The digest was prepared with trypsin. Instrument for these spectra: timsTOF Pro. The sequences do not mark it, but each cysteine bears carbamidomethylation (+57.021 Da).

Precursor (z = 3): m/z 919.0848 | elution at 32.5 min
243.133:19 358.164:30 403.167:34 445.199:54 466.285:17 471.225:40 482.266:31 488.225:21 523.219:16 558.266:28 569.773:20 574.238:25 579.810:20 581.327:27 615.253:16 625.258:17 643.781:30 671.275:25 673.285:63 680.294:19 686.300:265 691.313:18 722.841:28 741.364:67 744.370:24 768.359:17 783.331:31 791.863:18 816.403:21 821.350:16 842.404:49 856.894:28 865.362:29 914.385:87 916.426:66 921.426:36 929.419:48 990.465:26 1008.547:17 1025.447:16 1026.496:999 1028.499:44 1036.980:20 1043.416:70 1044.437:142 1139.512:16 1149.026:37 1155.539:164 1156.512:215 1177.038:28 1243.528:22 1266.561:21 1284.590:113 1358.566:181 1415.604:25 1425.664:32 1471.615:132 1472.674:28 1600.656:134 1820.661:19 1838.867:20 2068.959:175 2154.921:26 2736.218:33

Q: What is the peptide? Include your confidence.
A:
* LECGPEPMELSDIEEPSTCVYTAK | 99%

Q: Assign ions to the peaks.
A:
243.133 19 b2+
358.164 30 internal DIE
403.167 34 b3+
445.199 54 unknown
466.285 17 unknown
471.225 40 internal PMEL
482.266 31 y4+
488.225 21 unknown
523.219 16 unknown
558.266 28 unknown
569.773 20 unknown
574.238 25 unknown
579.810 20 unknown
581.327 27 y5+
615.253 16 unknown
625.258 17 unknown
643.781 30 unknown
671.275 25 unknown
673.285 63 internal PMELSD
680.294 19 unknown
686.300 265 unknown
691.313 18 unknown
722.841 28 unknown
741.364 67 y6+
744.370 24 unknown
768.359 17 unknown
783.331 31 b7+
791.863 18 y14-NH3++
816.403 21 unknown
821.350 16 unknown
842.404 49 y7+
856.894 28 y15++
865.362 29 unknown
914.385 87 b8+
916.426 66 unknown
921.426 36 y16++
929.419 48 unknown
990.465 26 unknown
1008.547 17 unknown
1025.447 16 unknown
1026.496 999 y9+
1028.499 44 unknown
1036.980 20 unknown
1043.416 70 b9+
1044.437 142 unknown
1139.512 16 y20-H2O++
1149.026 37 unknown
1155.539 164 y10+
1156.512 215 b10+
1177.038 28 y21++
1243.528 22 b11+
1266.561 21 y11-H2O+
1284.590 113 y11+
1358.566 181 b12+
1415.604 25 unknown
1425.664 32 unknown
1471.615 132 b13+
1472.674 28 unknown
1600.656 134 b14+
1820.661 19 unknown
1838.867 20 unknown
2068.959 175 unknown
2154.921 26 unknown
2736.218 33 unknown

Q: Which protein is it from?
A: Glucosidase 2 subunit beta (AM588_10009735, A0A0W8DTZ5), residues 464 to 487; it is shared, with other genes numbering 5.

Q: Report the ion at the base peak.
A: mz=1026.496; ion=y9+; description=the last 9 residues (PSTCVYTAK), charge 1+